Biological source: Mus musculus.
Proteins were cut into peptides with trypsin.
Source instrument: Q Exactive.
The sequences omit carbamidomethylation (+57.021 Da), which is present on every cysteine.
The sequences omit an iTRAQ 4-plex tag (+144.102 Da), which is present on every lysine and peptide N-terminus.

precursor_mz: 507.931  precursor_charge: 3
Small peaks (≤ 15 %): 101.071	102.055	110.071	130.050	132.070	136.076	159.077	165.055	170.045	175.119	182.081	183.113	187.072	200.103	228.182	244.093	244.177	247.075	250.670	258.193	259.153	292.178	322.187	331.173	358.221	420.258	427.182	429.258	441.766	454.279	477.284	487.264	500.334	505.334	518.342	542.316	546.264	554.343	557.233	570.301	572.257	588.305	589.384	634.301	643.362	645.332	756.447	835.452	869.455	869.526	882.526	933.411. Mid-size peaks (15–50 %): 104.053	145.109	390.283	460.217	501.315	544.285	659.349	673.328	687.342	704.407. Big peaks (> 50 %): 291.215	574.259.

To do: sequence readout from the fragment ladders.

The precursor's neutral mass is 1520.771 Da, given m/z 507.931 and charge 3+.

Reading from the C-terminal end, the y series starts at water plus a proton (19.018):
y1 291.215: +272.197 = K(+144.10)
y2 390.283: +99.068 = V
y3 518.342: +128.059 = Q
y4 589.384: +71.042 = A
y5 704.407: +115.023 = D
y6 835.452: +131.045 = M
Intact peptide (MH+) less the final y ion: 686.33 = a gap (residues unknown)

b series, read from the N-terminus, starting from a proton (1.007):
b(n) 331.173: +330.166 = possibly W, or A + D, or E + G, after taking off the terminal +144.10 (order not shown)
b(n) 460.217: +129.044 = E
b(n) 574.259: +114.042 = N
b(n) 687.342: +113.083 = L/I
b(n) 933.411: +246.069 = possibly D + M (order not shown)

Reading, N- to C-terminus: [gap 330.166]ENLMDAQVK (unresolved stretches are given as masses). L stands for leucine or isoleucine, which have the same mass.

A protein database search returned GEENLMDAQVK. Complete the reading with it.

Gap 330.166 -> [iTRAQ4plex]-GE (330.166)
The peptide's calculated mass is 1520.775 Da.

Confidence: 99%
Peak labels: y1 291.22, y2 390.28, y3 518.34, y4 589.38, y5 704.41, y6 835.45, b2 331.17, b3 460.22, b4 574.26, b5 687.34, b7 933.41, y3-18 500.33, y3-17 501.32, b4-17 557.23, a4 546.26, a5 659.35, internal DA-28 159.08, internal DA 187.07, internal AQ 200.10, internal EN 244.09, internal MD 247.08, imm Q 101.07, imm E 102.06, imm M 104.05, cleaved tag 145.11